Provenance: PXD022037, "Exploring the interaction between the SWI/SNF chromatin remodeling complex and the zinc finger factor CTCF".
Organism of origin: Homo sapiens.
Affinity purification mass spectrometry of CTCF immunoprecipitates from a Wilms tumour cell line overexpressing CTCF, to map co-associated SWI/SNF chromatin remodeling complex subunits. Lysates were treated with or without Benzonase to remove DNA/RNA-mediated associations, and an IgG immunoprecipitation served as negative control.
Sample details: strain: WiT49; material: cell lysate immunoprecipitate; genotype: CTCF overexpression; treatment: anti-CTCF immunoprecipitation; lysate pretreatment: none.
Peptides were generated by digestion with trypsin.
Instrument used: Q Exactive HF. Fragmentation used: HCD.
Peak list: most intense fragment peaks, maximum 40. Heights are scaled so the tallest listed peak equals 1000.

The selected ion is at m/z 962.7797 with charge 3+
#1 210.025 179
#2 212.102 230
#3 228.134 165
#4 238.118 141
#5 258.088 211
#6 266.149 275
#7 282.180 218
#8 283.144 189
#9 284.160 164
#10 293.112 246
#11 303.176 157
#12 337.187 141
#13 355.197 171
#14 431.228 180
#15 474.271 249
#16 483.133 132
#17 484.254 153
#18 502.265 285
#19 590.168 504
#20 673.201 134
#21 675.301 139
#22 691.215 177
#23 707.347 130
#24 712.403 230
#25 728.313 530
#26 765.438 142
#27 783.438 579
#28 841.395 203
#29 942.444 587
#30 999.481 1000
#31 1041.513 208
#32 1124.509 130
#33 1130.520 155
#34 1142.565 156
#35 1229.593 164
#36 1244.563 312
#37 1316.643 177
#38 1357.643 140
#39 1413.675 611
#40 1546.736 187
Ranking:
* FNK[Carboxymethyl]DQQSAFYEILNMPNLNEEQR (35%)
Peak identities: y2 303.18 | y5 675.30 | y8 999.48 | y9 1130.52 | y10 1244.56 | y11 1357.64